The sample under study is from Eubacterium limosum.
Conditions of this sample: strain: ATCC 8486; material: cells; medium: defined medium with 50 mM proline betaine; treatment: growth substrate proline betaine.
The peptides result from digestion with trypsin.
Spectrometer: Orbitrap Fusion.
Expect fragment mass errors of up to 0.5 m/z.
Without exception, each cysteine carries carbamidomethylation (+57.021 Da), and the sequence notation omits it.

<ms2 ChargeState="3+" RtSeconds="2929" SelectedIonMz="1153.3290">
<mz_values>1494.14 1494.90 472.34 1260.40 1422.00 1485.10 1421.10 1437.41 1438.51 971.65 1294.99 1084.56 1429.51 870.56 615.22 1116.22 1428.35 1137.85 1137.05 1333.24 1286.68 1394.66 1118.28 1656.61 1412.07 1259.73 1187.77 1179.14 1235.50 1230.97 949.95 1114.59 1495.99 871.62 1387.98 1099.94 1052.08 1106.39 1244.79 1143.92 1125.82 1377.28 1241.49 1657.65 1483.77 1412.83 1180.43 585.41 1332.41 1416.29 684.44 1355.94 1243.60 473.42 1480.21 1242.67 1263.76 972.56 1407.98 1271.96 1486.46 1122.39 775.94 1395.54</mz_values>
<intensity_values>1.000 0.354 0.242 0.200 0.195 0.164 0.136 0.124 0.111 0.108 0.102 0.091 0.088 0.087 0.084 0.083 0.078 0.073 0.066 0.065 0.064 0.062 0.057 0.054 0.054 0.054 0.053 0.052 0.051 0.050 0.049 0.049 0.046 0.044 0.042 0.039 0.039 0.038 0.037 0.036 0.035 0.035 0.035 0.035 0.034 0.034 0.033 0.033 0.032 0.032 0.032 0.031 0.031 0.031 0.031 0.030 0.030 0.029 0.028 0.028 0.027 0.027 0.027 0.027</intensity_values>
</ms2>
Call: IDILLKPVGSLGVLENIAEQLSAITGEVIPDIK [highly likely, 90%]
Modified residues: none
Monoisotopic mass: 3456.9695 Da
Matched intensity: 44%
Order taken from the database: I1-P7, V8-E19, L21-A23, G26-E27, P30-I32
Fragment ions: 472.34 [y4] | 473.42 [y4 iso1] | 585.41 [y5] | 684.44 [y6] | 870.56 [y8] | 871.62 [y8 iso1] | 971.65 [y9] | 972.56 [y9 iso1] | 1052.08 [b20^2] | 1084.56 [y10] | 1187.77 [b23^2] | 1294.99 [b25^2] | 1333.24 [y26^2] | 1355.94 [y13] | 1387.98 [b27^2] | 1483.77 [y14] | 1485.10 [b29-H2O^2] | 1494.14 [b29^2] | 1656.61 [b32^2]